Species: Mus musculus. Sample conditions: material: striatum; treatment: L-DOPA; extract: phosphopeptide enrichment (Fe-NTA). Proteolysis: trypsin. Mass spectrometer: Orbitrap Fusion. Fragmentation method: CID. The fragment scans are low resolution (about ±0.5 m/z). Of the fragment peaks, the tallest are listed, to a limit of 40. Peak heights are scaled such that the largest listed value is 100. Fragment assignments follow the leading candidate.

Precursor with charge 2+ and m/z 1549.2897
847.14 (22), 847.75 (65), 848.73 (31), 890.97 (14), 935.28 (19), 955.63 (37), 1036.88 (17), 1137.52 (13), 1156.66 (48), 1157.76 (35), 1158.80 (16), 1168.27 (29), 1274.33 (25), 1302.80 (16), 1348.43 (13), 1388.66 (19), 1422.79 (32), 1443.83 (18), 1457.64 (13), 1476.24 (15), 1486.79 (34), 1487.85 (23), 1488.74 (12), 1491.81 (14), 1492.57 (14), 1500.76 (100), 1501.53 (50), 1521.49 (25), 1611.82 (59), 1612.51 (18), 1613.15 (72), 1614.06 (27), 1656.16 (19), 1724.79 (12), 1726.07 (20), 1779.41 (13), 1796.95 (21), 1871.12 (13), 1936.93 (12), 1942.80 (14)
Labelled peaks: 847.75 is y6; 1156.66 is y9; 1443.83 is y12; 1611.82 is y14; 1724.79 is y15; 1302.80 is b10; 1486.79 is b12; 1726.07 is b15; 1137.52 is b9-H2O; 1388.66 is b12-H3PO4; 1500.76 is precursor-H3PO4 2+; 848.73 is y6 iso1; 1157.76 is y9 iso1; 1487.85 is b12 iso1
Top candidate: (+229.16)-GSGS(+79.97)VDETLFALPAASEPVIPSSAEK(+229.16), low, 40% / (+229.16)-GS(+79.97)GSVDETLFALPAASEPVIPSSAEK(+229.16), low, 40% / (+229.16)-GSGSVDET(+79.97)LFALPAASEPVIPSSAEK(+229.16), very low, 5%
Source protein: Reticulon-4 (Rtn4, Q99P72)